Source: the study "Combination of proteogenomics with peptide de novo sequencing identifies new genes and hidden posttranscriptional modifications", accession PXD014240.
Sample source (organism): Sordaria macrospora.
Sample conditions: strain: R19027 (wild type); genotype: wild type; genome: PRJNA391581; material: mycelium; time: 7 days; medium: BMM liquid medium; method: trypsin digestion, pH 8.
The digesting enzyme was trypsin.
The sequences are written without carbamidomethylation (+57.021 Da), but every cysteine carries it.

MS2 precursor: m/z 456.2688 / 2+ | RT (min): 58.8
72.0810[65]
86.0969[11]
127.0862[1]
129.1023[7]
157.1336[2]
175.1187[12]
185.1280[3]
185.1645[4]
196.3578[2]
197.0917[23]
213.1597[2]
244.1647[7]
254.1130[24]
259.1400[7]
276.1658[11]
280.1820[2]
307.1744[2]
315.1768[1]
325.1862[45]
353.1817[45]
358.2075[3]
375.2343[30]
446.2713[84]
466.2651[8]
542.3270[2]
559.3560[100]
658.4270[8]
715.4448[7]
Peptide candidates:
* VN(-nh3)GVLAVTR (prob. 75%)
* other (prob. 25%)
Peaks accounted for: 72.0810 -> immonium V; 86.0969 -> immonium L/I; 157.1336 -> int(LA-CO); 175.1187 -> y1; 185.1280 -> int(LA); 185.1645 -> int(VL-CO); 197.0917 -> b2; 213.1597 -> int(VL); 254.1130 -> b3; 259.1400 -> y2-NH3; 276.1658 -> y2; 280.1820 -> y5++; 325.1862 -> a4; 353.1817 -> b4; 358.2075 -> y3-NH3; 375.2343 -> y3; 446.2713 -> y4; 466.2651 -> b5; 542.3270 -> y5-NH3; 559.3560 -> y5; 658.4270 -> y6; 715.4448 -> y7